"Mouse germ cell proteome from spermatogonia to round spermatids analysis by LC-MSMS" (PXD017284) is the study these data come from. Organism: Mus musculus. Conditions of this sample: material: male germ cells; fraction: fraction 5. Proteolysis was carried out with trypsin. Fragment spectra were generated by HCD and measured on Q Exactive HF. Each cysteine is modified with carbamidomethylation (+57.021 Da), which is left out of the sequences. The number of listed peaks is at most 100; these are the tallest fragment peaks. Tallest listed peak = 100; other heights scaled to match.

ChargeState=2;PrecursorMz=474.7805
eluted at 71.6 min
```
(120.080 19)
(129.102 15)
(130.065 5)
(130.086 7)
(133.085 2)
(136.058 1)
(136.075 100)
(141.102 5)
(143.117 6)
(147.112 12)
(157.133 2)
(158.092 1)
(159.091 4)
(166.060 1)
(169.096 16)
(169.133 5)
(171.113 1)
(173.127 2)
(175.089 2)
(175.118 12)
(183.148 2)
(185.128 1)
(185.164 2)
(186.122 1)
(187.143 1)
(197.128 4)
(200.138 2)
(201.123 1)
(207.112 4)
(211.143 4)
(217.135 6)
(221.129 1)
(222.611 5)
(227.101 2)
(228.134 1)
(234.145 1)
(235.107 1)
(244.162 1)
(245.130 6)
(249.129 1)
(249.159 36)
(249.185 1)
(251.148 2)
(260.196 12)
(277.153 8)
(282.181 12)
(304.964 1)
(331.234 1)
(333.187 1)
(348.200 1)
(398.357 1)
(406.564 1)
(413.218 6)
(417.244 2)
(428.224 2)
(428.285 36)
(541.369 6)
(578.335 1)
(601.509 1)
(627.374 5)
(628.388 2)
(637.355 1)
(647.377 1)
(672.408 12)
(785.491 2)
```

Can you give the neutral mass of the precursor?
947.546 Da, found by subtracting 1.00728 from the m/z and multiplying the difference by 2.

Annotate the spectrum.
y1-H2O: 129.102
y1-NH3: 130.086
imm. Y: 136.075
internal PA-CO: 141.102
y1: 147.112
internal AL-CO: 157.133
internal PA: 169.096
internal LP-CO: 183.148
internal AL: 185.128
internal LP: 211.143
internal LM-CO: 217.135
internal LM: 245.130
a2: 249.159
y2: 260.196
b2: 277.153
internal LPA: 282.181
y3: 331.234
internal MLPA: 413.218
y4: 428.285
y5: 541.369
y6: 672.408
y7: 785.491

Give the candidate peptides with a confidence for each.
YLMLPALK (confident)

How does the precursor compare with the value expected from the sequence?
The computed m/z is 474.7830; the error is therefore -5.2 ppm.